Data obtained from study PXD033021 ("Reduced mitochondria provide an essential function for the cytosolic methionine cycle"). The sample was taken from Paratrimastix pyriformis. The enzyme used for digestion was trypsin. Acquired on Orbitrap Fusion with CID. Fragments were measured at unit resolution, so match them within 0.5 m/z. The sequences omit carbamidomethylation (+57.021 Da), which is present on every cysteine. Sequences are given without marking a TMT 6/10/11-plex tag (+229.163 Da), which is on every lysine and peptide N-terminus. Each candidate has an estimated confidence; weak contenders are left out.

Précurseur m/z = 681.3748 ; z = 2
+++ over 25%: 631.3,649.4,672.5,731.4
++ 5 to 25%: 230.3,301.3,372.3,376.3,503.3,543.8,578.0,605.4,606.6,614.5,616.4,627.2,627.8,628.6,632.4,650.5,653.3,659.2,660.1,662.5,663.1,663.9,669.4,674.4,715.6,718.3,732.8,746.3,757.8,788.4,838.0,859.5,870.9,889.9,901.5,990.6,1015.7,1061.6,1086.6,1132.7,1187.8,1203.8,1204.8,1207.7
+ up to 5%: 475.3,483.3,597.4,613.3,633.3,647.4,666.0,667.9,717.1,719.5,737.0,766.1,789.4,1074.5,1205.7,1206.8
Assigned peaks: [(301.3, "b1"), (372.3, "b2"), (475.3, "a3"), (503.3, "b3"), (613.3, "y6-H2O"), (616.4, "b4"), (631.3, "y6"), (632.4, "y6 isotope"), (672.5, "prec-H2O++"), (731.4, "b5"), (746.3, "y7"), (788.4, "b6"), (789.4, "b6 isotope"), (859.5, "y8"), (901.5, "b7"), (990.6, "y9"), (1015.7, "b8"), (1061.6, "y10"), (1086.6, "b9"), (1187.8, "b10")]
First choice: AAMLDGLNATR
Conf.: 99%
Modifications: only the fixed ones; Monoisotopic mass: 1360.7336 Da; Matched intensity: 51%; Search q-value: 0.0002; From protein: Uncharacterized protein (PAPYR_9447, A0ABQ8UAW7); Protein positions: 148-158; Order not fixed by the main ion series: none